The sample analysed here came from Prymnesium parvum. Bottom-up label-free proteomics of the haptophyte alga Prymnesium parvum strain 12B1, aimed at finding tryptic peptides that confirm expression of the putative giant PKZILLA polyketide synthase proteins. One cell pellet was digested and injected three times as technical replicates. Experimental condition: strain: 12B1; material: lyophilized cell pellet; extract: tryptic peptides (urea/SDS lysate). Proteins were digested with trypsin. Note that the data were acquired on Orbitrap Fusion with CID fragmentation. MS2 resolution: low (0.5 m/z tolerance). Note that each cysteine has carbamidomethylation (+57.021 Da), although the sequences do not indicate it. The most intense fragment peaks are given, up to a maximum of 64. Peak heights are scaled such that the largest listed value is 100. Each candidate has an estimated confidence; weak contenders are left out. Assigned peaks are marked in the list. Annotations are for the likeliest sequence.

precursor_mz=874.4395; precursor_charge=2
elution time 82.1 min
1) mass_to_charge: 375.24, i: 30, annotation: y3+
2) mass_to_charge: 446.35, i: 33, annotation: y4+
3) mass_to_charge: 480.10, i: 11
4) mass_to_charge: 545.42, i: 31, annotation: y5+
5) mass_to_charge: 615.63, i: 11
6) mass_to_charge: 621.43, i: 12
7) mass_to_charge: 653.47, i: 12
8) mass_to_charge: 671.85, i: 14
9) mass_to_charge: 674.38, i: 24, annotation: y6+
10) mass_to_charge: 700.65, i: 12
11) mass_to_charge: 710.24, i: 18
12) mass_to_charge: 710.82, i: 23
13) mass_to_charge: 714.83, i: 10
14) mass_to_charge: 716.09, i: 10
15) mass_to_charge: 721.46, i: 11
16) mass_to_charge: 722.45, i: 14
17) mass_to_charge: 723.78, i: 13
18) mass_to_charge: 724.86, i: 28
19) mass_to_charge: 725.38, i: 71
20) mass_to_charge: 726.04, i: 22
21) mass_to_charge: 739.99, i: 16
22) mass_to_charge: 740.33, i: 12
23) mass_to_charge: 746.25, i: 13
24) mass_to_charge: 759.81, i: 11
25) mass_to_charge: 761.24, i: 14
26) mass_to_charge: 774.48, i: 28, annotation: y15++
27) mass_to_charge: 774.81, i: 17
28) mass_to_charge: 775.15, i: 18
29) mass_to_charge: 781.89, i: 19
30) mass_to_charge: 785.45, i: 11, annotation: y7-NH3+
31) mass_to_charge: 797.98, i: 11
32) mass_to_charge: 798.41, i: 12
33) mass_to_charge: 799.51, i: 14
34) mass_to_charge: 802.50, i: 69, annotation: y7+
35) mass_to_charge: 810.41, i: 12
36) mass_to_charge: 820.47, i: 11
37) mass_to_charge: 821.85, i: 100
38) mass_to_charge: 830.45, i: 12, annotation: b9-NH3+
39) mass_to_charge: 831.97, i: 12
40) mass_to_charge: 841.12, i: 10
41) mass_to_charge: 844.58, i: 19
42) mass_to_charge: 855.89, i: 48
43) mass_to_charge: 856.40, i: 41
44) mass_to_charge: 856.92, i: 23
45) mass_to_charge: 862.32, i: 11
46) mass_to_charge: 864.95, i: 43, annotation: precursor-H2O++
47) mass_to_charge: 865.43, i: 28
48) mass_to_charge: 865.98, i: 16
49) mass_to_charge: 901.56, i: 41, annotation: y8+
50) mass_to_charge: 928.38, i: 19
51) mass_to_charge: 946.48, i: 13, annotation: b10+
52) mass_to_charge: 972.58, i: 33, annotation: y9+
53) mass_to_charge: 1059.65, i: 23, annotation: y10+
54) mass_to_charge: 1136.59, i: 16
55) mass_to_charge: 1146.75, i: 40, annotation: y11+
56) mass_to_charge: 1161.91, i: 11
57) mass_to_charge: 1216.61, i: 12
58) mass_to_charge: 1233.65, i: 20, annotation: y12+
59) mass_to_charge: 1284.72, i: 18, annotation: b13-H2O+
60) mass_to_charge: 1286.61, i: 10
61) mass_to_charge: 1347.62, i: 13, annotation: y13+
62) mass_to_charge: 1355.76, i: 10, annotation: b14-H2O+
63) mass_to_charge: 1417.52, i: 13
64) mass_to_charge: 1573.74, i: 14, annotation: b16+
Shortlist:
* EALSNSSSAVQEVASLR: confident, 99%
Molecular formula: C71H122N22O29
Theoretical neutral mass: 1746.8748 Da
Error: -5.9 ppm
Explained intensity: 37%
Bonds covered: 13 of 16
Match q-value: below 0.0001